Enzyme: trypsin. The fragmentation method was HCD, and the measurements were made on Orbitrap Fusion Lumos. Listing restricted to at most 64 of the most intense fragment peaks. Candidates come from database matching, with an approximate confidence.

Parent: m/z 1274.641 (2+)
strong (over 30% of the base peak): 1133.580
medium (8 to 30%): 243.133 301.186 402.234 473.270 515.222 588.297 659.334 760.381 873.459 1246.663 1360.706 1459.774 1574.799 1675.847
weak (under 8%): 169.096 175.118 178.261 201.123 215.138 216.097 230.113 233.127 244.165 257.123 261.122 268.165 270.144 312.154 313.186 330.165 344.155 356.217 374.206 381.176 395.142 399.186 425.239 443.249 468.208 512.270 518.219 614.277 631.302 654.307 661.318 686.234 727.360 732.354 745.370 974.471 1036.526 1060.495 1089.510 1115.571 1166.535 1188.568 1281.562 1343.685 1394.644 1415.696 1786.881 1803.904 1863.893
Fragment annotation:
244.165 → y2 +PK
301.186 → y3 +G
402.234 → y4 +T
473.270 → y5 +A
588.297 → y6 +D
659.334 → y7 +A
760.381 → y8 +T
873.459 → y9 +I
1036.526 → y10 +Y
1133.580 → y11 +P
1246.663 → y12 +L
1360.706 → y13 +N
1459.774 → y14 +V
1574.799 → y15 +D
1803.904 → y17 +QT
243.133 → b2 +IE
356.217 → b3 +L
443.249 → b4 +S
745.370 → b7 +SSQ
974.471 → b9 +QT
1089.510 → b10 +D
1188.568 → b11 +V
1415.696 → b13 +NL
1115.571 → y11-H2O
1343.685 → y13-NH3
1786.881 → y17-NH3
425.239 → b4-H2O
512.270 → b5-H2O
727.360 → b7-H2O
215.138 → a2
201.123 → internal-LS
216.097 → internal-SQ
230.113 → internal-QT
233.127 → internal-PY-CO
257.123 → internal-QQ
261.122 → internal-PY
312.154 → internal-ELS-H2O
330.165 → internal-ELS
344.155 → internal-SQQ
374.206 → internal-LPY
661.318 → internal-PYITAD
Possible peptides:
* IELSSSQQTDVNLPYITADATGPK [0.99]
Modified residues: none | Elemental formula: C110H178N28O41 | Theoretical neutral mass: 2547.2704 Da | Measured neutral mass: 2547.267 Da | Order taken from the database: I1-E2, S5-Q7, Q8-T9, P23-K24